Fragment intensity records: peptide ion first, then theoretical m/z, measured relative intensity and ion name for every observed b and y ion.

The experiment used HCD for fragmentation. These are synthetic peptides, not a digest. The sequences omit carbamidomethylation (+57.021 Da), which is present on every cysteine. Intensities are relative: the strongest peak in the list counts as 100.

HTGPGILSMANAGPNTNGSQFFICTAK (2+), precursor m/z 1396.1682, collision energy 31
147.113 : 11 y1
218.150 : 11 y2
239.114 : 21 b2
296.135 : 5 b3
319.198 : 25 y3
393.188 : 1 b4
450.210 : 4 b5
479.228 : 100 y4
563.294 : 22 b6
592.312 : 33 y5
676.378 : 31 b7
739.381 : 32 y6
744.351 : 1 y13(2+)
760.370 : 1 b16(2+)
763.410 : 6 b8
792.877 : 1 y14(2+)
886.449 : 24 y7
889.418 : 2 b19(2+)
894.450 : 17 b9
949.447 : 1 y18(2+)
953.447 : 1 b20(2+)
965.487 : 18 b10
1014.508 : 11 y8
1026.981 : 6 b21(2+)
1058.483 : 1 y20(2+)
1079.530 : 13 b11
1100.516 : 2 b22(2+)
1101.540 : 13 y9
1150.567 : 51 b12
1157.058 : 1 b23(2+)
1158.561 : 16 y10
1207.589 : 18 b13
1248.604 : 4 y24(2+)
1272.604 : 5 y11
1277.115 : 5 y25(2+)
1287.597 : 2 b25(2+)
1304.642 : 1 b14
1323.115 : 1 b26(2+)
1373.652 : 6 y12
1418.685 : 5 b15
1487.695 : 2 y13
1519.732 : 5 b16
1584.748 : 13 y14
1633.775 : 6 b17
1641.769 : 32 y15
1690.797 : 2 b18
1712.806 : 7 y16
1777.829 : 2 b19
1826.849 : 6 y17
1897.886 : 4 y18
1905.887 : 1 b20

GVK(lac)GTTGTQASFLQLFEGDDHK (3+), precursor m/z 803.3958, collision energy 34
147.113 : 15 y1
157.097 : 31 b2
200.103 : 9 y3(2+)
258.145 : 25 b5(2+)
284.172 : 78 y2
357.213 : 58 b3
399.199 : 26 y3
414.235 : 7 b4
424.183 : 5 y7(2+)
480.725 : 3 y8(2+)
514.226 : 9 y4
515.282 : 5 b5
571.247 : 59 y5
601.296 : 4 y10(2+)
616.330 : 3 b6
700.290 : 45 y6
753.865 : 5 y13(2+)
774.399 : 4 b8
847.358 : 100 y7
868.418 : 7 y15(2+)
896.929 : 4 y16(2+)
902.458 : 5 b9
947.453 : 7 y17(2+)
960.442 : 76 y8
1026.487 : 12 y19(2+)
1088.501 : 35 y9
1201.585 : 40 y10
1348.653 : 27 y11
1435.685 : 36 y12
1506.722 : 30 y13
1634.781 : 4 y14

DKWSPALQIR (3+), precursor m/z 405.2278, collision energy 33
175.119 : 69 y1
244.129 : 11 b2
288.203 : 43 y2
349.221 : 5 y6(2+)
416.262 : 77 y3
430.208 : 15 b3
517.241 : 69 b4
529.346 : 100 y4
600.383 : 34 y5
685.330 : 16 b6
697.436 : 9 y6

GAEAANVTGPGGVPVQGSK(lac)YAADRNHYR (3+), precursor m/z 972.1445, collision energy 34
129.066 : 10 b2
175.119 : 16 y1
258.108 : 15 b3
329.146 : 11 b4
400.183 : 15 b5
613.294 : 8 b7
745.385 : 17 y5
917.453 : 45 y15(2+)
995.498 : 11 y17(2+)
1024.009 : 9 y18(2+)
1072.535 : 37 y19(2+)
1101.046 : 83 y20(2+)
1151.570 : 100 y21(2+)
1201.104 : 18 y22(2+)
1258.125 : 12 y23(2+)
1293.644 : 7 y24(2+)

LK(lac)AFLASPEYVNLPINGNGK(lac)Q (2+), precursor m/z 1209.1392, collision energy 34
147.076 : 23 y1
314.207 : 50 b2
347.193 : 42 y2
385.245 : 64 b3
404.214 : 12 y3
518.257 : 6 y4
532.313 : 30 b4
575.278 : 18 y5
645.397 : 11 b5
689.321 : 22 y6
703.372 : 3 b12(2+)
716.434 : 11 b6
802.405 : 2 y7
803.466 : 7 b7
899.458 : 100 y8
1012.542 : 12 y9
1029.562 : 2 b9
1126.585 : 2 y10
1192.625 : 3 b10
1291.693 : 2 b11
1405.736 : 2 b12
1518.820 : 3 b13

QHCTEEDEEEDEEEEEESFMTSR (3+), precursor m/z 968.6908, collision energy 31
175.119 : 73 y1
262.151 : 47 y2
266.125 : 16 b2
363.199 : 79 y3
393.148 : 1 b6(2+)
426.155 : 19 b3
494.239 : 73 y4
515.183 : 15 b8(2+)
527.203 : 17 b4
558.237 : 2 y9(2+)
579.704 : 14 b9(2+)
641.308 : 85 y5
644.225 : 7 b10(2+)
656.246 : 11 b5
701.739 : 20 b11(2+)
728.340 : 74 y6
766.260 : 13 b12(2+)
785.288 : 20 b6
809.315 : 1 y13(2+)
830.781 : 22 b13(2+)
857.382 : 81 y7
900.315 : 39 b7
959.824 : 8 b15(2+)
986.425 : 92 y8
1115.467 : 100 y9
1124.913 : 6 y18(2+)
1132.382 : 5 b18(2+)
1158.400 : 20 b9
1244.510 : 39 y10
1271.437 : 9 b20(2+)
1287.443 : 6 b10
1373.553 : 24 y11
1402.470 : 5 b11
1502.595 : 6 y12
1531.513 : 6 b12
1617.622 : 12 y13
1660.555 : 3 b13